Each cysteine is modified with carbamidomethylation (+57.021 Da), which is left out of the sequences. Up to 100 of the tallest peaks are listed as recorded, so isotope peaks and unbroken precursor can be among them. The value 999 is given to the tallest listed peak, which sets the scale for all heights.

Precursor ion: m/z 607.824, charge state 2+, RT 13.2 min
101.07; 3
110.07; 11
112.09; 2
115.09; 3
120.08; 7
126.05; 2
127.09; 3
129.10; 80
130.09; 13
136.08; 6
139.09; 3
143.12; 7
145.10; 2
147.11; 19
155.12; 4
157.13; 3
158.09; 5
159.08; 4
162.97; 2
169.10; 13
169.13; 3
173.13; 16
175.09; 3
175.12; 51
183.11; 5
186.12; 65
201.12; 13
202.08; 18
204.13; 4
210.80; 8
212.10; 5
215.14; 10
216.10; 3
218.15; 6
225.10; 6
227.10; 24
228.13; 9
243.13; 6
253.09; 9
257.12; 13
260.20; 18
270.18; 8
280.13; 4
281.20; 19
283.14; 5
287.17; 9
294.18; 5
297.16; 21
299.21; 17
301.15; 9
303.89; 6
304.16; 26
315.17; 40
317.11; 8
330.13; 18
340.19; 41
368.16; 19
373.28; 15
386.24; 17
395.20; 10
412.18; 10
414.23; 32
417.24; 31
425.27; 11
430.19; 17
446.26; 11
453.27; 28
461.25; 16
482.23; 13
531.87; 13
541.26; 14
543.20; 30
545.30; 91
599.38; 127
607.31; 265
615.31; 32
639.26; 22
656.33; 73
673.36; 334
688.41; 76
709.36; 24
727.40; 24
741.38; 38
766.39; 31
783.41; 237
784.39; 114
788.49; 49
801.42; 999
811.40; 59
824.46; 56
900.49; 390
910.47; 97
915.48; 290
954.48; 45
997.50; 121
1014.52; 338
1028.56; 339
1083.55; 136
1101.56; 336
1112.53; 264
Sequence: LSNVQQQLER [99%]
Formula: C50H87N17O18
Theoretical neutral mass: 1213.6415 Da
Share of listed intensity explained: 58%
Protein match: ATP-dependent RNA helicase (PPAR00522_LOCUS13054, A0A7S0V161)
Position in protein: 486-495
Observed mass: 1213.633 Da
Order taken from the database: none
Ion assignments: 801.42 (y6), 900.49 (y7), 1014.52 (y8), 1101.56 (y9), 673.36 (y5), 783.41 (y6-H2O), 1083.55 (y9-H2O), 997.50 (y8-NH3), 784.39 (y6-NH3), 545.30 (y4), 656.33 (y5-NH3), 175.12 (y1), 315.17 (b3), 414.23 (b4), 417.24 (y3), 304.16 (y2), 297.16 (b3-H2O), 202.08 (internal SN), 386.24 (a4), 173.13 (a2), 257.12 (internal QQ), 201.12 (b2), 215.14 (internal LE-CO), 301.15 (internal SNV), 228.13 (internal VQ), 287.17 (a3), 243.13 (internal LE), 283.14 (internal SNV-H2O), 158.09 (y1-NH3), 183.11 (b2-H2O), 101.07 (imm Q), 112.09 (imm R-NH3)

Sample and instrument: Taxonomy: Polytomella sp. SAG 198.80. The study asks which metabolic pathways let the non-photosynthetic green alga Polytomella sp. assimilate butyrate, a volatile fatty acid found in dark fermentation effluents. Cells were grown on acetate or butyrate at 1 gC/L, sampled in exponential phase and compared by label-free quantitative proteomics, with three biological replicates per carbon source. Experimental condition: strain: SAG 198.80; material: cells; medium: HBP medium with butyrate (1 gC/L); time: exponential growth phase. Proteins were cut into peptides with trypsin. Measured on Q Exactive HF.